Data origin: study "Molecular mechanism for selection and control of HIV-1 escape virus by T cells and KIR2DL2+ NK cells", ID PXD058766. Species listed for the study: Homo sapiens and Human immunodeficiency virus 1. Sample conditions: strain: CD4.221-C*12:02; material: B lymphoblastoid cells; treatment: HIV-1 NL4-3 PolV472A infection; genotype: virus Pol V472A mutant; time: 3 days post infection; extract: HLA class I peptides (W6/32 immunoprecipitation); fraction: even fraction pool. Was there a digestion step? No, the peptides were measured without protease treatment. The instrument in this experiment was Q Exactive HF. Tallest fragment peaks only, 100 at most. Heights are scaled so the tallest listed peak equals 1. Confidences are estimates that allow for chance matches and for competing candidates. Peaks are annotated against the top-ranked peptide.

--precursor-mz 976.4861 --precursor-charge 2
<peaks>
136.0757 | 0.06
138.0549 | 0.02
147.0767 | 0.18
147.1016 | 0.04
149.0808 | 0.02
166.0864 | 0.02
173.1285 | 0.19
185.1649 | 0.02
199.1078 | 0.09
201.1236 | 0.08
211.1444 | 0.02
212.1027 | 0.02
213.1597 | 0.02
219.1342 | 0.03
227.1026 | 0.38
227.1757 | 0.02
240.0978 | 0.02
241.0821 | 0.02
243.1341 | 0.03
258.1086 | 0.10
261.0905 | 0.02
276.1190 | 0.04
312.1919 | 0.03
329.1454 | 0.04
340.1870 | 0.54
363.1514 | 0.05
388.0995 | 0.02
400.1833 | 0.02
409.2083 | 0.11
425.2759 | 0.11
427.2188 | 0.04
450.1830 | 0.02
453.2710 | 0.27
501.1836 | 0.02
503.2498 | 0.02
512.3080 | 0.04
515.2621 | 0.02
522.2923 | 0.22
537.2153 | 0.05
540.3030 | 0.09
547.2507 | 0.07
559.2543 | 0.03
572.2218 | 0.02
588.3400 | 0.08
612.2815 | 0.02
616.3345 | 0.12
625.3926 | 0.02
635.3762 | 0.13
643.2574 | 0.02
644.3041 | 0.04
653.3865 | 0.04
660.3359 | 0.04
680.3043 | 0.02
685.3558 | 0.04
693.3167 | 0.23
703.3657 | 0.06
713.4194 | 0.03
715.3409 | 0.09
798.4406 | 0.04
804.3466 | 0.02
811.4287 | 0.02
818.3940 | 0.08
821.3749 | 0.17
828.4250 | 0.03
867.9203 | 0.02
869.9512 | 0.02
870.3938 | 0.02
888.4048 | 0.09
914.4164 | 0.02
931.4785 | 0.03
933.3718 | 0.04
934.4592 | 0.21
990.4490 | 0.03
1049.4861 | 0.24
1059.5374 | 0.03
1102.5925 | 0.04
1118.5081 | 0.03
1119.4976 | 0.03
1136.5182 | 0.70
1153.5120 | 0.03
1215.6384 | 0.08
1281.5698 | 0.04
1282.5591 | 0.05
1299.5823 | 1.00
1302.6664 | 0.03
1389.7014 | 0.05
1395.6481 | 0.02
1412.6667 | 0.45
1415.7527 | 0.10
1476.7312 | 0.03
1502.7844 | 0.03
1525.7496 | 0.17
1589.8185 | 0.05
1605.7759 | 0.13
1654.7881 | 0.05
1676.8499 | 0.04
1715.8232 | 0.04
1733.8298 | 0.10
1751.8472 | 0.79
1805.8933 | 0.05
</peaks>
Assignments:
136.0757,immonium Y
147.0767,y1
173.1285,a2
199.1078,internal PE-CO
201.1236,b2
211.1444,internal IP
227.1026,internal PE
227.1757,internal LL
243.1341,internal EL
258.1086,y2-H2O
276.1190,y2
340.1870,internal IPE
363.1514,y3
409.2083,b4-H2O
427.2188,b4
450.1830,y4
453.2710,internal IPEL
512.3080,a5
522.2923,b5-H2O
537.2153,y5
540.3030,b5
616.3345,internal PELLY
625.3926,a6
635.3762,b6-H2O
653.3865,b6
693.3167,y6
703.3657,internal PELLYS
798.4406,b7-H2O
804.3466,y7-NH3
821.3749,y7
867.9203,y15-NH3^2+
934.4592,y8
1049.4861,y9
1118.5081,y10-H2O
1119.4976,y10-NH3
1136.5182,y10
1281.5698,y11-H2O
1282.5591,y11-NH3
1299.5823,y11
1395.6481,y12-NH3
1412.6667,y12
1415.7527,b12
1502.7844,b13
1525.7496,y13
1589.8185,b14
1654.7881,y14
1676.8499,b15
1733.8298,y15-H2O
1751.8472,y15
1805.8933,b16
Potential peptides:
1. SIPELLYSDLQRSSSEQ, very strong
Molecular formula: C83H134N22O32
Error: +2.1 ppm
Share of listed intensity explained: 81%
Source protein: C-C chemokine receptor type 7 (CCR7, P32248)